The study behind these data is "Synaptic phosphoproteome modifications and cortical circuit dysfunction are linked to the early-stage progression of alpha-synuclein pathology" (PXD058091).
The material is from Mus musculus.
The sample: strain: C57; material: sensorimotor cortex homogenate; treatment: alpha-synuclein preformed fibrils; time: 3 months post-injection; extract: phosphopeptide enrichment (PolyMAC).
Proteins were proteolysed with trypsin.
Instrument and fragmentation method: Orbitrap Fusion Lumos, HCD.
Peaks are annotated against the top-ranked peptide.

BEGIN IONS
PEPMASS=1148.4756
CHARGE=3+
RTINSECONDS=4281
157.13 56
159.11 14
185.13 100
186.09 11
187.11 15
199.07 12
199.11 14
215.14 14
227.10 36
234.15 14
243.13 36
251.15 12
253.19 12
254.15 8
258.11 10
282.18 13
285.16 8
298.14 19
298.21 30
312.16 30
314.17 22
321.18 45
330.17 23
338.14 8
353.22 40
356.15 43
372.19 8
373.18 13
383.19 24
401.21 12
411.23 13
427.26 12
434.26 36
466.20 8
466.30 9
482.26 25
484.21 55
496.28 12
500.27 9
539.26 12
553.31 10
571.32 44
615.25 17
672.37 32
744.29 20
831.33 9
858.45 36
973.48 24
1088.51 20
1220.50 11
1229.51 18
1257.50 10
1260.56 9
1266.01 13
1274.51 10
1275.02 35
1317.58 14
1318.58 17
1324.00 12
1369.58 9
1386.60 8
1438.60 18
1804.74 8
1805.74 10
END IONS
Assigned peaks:
| m/z | ion |
|---|---|
| 234.15 | y2 |
| 321.18 | y3 |
| 434.26 | y4 |
| 571.32 | y5 |
| 672.37 | y6 |
| 858.45 | y7 |
| 973.48 | y8 |
| 1088.51 | y9 |
| 1260.56 | y11 |
| 1317.58 | y12 |
| 185.13 | b2 |
| 298.21 | b3 |
| 427.26 | b4 |
| 553.31 | y5-H2O |
| 1386.60 | y13-H3PO4 |
| 1804.74 | y17-H3PO4 |
| 1274.51 | y23-H3PO4 2+ |
| 496.28 | b5-H2O |
| 157.13 | a2 |
| 285.16 | internal-VGQ |
| 312.16 | internal-LES-H2O |
| 314.17 | internal-ALE |
| 330.17 | internal-LES |
| 338.14 | internal-PEE-H2O |
| 356.15 | internal-PEE |
| 372.19 | internal-SVGQ |
| 373.18 | internal-ESVG |
| 401.21 | internal-ALES |
| 484.21 | internal-QPEE |
| 615.25 | internal-PEEQM |
| 744.29 | internal-PEEQME |
| 1318.58 | y12 isotope |
| 1805.74 | y17-H3PO4 isotope |
Top hit: IALESVGQPEEQMESGNC[Carbamidomethyl]S[Phospho]GGDDDWTHLSSK, probability 80% or IALESVGQPEEQMES[Phospho]GNC[Carbamidomethyl]SGGDDDWTHLSSK, probability 20%
Protein: Sequestosome-1 (Sqstm1, Q64337) | Residues: 316-346 | Taxon: Mus musculus | Observed mass: 3442.405 Da